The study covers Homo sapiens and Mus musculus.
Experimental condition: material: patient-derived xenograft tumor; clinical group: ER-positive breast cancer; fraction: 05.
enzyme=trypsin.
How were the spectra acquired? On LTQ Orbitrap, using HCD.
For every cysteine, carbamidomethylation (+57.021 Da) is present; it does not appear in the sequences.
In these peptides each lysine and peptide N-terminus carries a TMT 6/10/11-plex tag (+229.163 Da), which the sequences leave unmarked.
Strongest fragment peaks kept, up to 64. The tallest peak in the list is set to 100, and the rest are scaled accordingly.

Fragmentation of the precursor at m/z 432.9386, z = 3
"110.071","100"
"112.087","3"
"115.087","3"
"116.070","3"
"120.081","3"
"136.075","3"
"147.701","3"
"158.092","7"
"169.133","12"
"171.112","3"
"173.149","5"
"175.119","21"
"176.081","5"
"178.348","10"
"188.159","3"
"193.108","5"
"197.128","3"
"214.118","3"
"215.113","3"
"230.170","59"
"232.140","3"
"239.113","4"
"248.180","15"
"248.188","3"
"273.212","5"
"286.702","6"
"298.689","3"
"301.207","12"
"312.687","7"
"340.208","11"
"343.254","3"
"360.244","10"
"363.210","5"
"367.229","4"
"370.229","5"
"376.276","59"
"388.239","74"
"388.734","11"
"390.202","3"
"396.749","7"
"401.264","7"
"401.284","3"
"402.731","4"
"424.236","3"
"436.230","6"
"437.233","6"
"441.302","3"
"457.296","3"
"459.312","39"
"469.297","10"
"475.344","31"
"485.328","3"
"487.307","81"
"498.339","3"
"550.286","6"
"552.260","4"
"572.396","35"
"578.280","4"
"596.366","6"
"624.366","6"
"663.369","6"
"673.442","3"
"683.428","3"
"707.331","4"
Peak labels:
imm H: 110.071
b3: 487.307
b2: 388.239
whole tag: 230.170
y1: 376.276
a3: 459.312
y3: 572.396
y2: 475.344
b1: 301.207
internal-PV-CO: 169.133
a2: 360.244
b3-H2O: 469.297
y5-H2O++: 396.749
b4++: 312.687
y3++: 286.702
b4: 624.366
b2-H2O: 370.229
b5++: 363.210
a1: 273.212
b6-H2O++: 402.731
internal-HT: 239.113
internal-PV: 197.128
y4: 673.442
Candidates: {"ASVHTPVK": "confident"}
Formula: C53[13C]8H103N13[15N]2O15; Bonds covered: 7 of 7; Protein match: Arf-GAP with coiled-coil, ANK repeat and PH domain-containing protein 2 (Acap2, Q6ZQK5); Organism: Mus musculus; Neutral mass: 1295.794 Da; Stretches of unproven order: none